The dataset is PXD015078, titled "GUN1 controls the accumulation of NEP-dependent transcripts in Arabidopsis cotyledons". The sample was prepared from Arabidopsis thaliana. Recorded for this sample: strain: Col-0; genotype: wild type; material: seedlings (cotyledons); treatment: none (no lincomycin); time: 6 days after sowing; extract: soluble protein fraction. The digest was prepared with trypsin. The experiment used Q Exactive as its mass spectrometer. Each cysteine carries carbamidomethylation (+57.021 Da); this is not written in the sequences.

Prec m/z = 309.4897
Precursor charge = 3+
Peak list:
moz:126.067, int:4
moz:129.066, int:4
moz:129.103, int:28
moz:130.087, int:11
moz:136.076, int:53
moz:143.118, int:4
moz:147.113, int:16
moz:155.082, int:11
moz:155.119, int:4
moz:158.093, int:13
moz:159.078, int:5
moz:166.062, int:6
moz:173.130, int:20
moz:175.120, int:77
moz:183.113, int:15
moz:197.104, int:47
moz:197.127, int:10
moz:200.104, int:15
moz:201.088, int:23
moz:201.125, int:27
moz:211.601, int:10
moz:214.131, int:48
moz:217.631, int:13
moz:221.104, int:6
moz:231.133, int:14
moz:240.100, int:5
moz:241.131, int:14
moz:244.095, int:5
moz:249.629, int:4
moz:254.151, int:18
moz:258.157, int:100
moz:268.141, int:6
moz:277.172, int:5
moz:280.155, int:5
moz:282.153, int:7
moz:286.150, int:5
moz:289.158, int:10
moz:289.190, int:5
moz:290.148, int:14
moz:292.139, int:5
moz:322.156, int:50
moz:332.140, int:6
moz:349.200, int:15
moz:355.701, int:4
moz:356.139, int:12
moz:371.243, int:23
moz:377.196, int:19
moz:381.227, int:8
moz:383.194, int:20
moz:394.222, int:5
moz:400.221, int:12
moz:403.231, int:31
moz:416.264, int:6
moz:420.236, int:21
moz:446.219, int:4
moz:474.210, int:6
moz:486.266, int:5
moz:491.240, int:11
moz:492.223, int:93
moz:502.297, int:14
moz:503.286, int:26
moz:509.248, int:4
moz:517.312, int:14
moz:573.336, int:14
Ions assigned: y1 +R (175.12), y2 +M[Oxidation] (322.16), b2 +GR (214.13), b3 +Y (377.20), b4 +D (492.22), y1-NH3 (158.09), y2-CH4SO (258.16), y3-CH4SO (371.24), y4-CH4SO (486.27), b2-NH3 (197.10), b4-H2O (474.21), a3 (349.20), immonium Y (136.08)
Call: GRYDIM[Oxidation]R
Reliability: 95%
PTMs: oxidation on M6
Chemical formula: C38H63N13O12S
Mass error: +3.5 ppm
Explained intensity: 49%
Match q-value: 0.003
Precursor neutral mass: 925.447 Da
Order not shown by the fragments: G1-R2